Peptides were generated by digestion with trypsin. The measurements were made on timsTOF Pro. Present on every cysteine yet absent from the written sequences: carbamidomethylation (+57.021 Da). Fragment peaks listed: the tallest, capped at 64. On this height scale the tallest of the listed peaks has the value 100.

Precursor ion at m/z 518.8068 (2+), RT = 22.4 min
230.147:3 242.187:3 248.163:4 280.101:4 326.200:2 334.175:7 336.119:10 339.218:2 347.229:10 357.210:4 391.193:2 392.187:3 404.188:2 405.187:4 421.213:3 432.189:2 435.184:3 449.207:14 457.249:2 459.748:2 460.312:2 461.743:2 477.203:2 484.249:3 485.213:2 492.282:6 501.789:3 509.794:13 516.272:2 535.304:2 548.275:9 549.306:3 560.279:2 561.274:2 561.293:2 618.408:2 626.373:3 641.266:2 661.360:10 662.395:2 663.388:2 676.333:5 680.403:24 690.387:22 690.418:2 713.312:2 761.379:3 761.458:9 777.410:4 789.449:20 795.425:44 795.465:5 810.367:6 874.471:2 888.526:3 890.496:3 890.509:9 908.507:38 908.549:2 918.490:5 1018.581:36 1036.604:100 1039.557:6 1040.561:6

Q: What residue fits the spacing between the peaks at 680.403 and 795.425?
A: Peak-to-peak difference 115.022; matches aspartate (D), residue mass 115.027.

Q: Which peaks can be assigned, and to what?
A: 1036.604 (precursor) | 795.425 (y7) | 908.507 (y8) | 680.403 (y6) | 690.387 (b6) | 789.449 (b7) | 509.794 (precursor-H2O++) | 336.119 (internal-DYG) | 347.229 (y3) | 761.458 (a7) | 334.175 (internal-YGL) | 248.163 (y2) | 777.410 (y7-H2O) | 357.210 (b3) | 230.147 (y2-H2O) | 890.496 (b8) | 242.187 (b2) | 662.395 (y6-H2O) | 560.279 (b5-NH3) | 460.312 (y4)

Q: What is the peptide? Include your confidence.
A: KLDYGLVTK [0.99]